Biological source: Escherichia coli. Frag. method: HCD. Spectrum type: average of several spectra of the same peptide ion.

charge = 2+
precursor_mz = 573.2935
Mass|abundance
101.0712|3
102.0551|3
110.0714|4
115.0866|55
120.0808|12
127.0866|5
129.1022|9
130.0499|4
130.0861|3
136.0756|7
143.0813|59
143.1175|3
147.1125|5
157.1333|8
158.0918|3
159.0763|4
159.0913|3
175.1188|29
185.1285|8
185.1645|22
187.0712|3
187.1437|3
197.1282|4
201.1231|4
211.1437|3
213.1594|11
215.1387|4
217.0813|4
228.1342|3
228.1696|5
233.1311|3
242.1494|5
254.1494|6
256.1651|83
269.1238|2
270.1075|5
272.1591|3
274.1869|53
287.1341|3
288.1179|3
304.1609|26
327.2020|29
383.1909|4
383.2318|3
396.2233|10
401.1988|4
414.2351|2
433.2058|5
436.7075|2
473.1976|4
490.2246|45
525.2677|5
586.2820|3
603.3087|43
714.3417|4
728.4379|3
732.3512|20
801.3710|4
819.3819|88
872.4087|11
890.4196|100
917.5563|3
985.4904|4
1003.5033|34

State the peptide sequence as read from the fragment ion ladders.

The precursor ion (m/z 573.2935, charge 2+) has a neutral mass of 1144.572 Da.

For the y series, read from the C-terminus and start from water plus a proton (19.018):
y1 175.1188: +156.1010 = R
y2 304.1609: +129.0421 = E
y3 433.2058: +129.0449 = E
y4 490.2246: +57.0188 = G
y5 603.3087: +113.0841 = L/I
y6 732.3512: +129.0425 = E
y7 819.3819: +87.0307 = S
y8 890.4196: +71.0377 = A
y9 1003.5033: +113.0837 = L/I
Whole peptide (MH+) minus the last y ion: 142.08 = possibly A + A

Here is the b series, read from the N-terminus and starting from a proton (1.007):
b? 143.0813: +142.0740 = possibly A + A
b? 256.1651: +113.0838 = L/I
b? 327.2020: +71.0369 = A
b? 414.2351: +87.0331 = S

Reading, N- to C-terminus: (142.0740 Da)LASELGEER (unresolved stretches are given as masses). Read L as L or I.

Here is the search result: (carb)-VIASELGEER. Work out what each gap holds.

(carb)-V accounts for the 142.0740 gap (calc. 142.074).
Whole peptide: calculated 1144.572 Da, measured 1144.572.

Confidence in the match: secure
Fragment ions: 175.1188 (y(1) +R); 304.1609 (y(2) +E); 433.2058 (y(3) +E); 490.2246 (y(4) +G); 603.3087 (y(5) +L); 732.3512 (y(6) +E); 819.3819 (y(7) +S); 890.4196 (y(8) +A); 1003.5033 (y(9) +I); 143.0813 (b(1) +(carb)-V); 256.1651 (b(2) +I); 327.2020 (b(3) +A); 414.2351 (b(4) +S); 158.0918 (y(1)-17); 287.1341 (y(2)-17); 473.1976 (y(4)-17); 586.2820 (y(5)-17); 714.3417 (y(6)-18); 801.3710 (y(7)-18); 872.4087 (y(8)-18); 436.7075 (y(8)-18^2+); 985.4904 (y(9)-18); 396.2233 (b(4)-18); 525.2677 (b(5)-18); 115.0866 (a(1)); 228.1696 (a(2)); 157.1333 (int(IA-28)); 159.0763 (int(AS)); 185.1285 (int(IA)); 187.0712 (int(GE)); 217.0813 (int(SE)); 254.1494 (int(IAS-18)); 270.1075 (int(ASE-18)); 272.1591 (int(IAS)); 288.1179 (int(ASE)); 401.1988 (int(IASE)); 102.0551 (imm(E))